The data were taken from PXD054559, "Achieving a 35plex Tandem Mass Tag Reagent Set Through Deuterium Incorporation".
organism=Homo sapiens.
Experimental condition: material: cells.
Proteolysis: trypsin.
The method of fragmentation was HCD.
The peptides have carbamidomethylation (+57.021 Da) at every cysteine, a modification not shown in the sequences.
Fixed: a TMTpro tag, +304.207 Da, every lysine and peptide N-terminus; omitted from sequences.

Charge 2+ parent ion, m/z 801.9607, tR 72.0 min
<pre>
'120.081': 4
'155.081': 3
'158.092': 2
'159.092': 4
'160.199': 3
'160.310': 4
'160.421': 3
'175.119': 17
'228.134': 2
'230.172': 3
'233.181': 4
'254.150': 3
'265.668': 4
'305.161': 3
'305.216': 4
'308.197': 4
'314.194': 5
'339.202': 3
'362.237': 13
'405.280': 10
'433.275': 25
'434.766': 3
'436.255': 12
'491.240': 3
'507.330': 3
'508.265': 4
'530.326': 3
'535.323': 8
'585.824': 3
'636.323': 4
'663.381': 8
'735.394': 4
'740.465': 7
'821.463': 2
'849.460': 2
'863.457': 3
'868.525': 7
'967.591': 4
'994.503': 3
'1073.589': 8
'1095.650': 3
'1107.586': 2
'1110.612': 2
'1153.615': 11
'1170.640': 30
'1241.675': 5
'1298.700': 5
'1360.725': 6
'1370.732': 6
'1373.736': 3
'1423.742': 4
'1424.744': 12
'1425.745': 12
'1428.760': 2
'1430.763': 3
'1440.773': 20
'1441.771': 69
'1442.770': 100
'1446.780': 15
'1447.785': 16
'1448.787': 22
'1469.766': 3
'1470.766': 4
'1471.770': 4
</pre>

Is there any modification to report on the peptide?
No, there is none to report.

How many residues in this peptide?
Residue count: 11.

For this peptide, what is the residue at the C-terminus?
Arginine, i.e. R.

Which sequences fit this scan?
1. GAPPLQVQWFR - 99%

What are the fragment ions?
175.119 is y1 | 508.265 is y3 | 636.323 is y4 | 735.394 is y5 | 863.457 is y6 | 1073.589 is y8 | 1170.640 is y9 | 585.824 is y9 2+ | 1241.675 is y10 | 362.237 is b1 | 433.275 is b2 | 530.326 is b3 | 740.465 is b5 | 868.525 is b6 | 967.591 is b7 | 1095.650 is b8 | 158.092 is y1-NH3 | 305.161 is y2-NH3 | 491.240 is y3-NH3 | 1153.615 is y9-NH3 | 405.280 is a2 | 308.197 is int PPL | 339.202 is int PLQ | 436.255 is int PPLQ | 535.323 is int PPLQV | 663.381 is int PPLQVQ | 120.081 is imm(F) | 159.092 is imm(W) | 305.216 is whole tag

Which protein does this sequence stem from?
Palladin (PALLD, Q8WX93), residues 466 to 476.

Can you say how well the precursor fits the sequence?
The mass error is +4.1 ppm, as the calculated m/z is 801.9574.

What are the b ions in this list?
b1, b2, b3, b5, b6, b7 and b8.

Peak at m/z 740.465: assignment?
You are looking at b5 at m/z 740.465, which corresponds to the first 5 residues (GAPPL), charge 1+.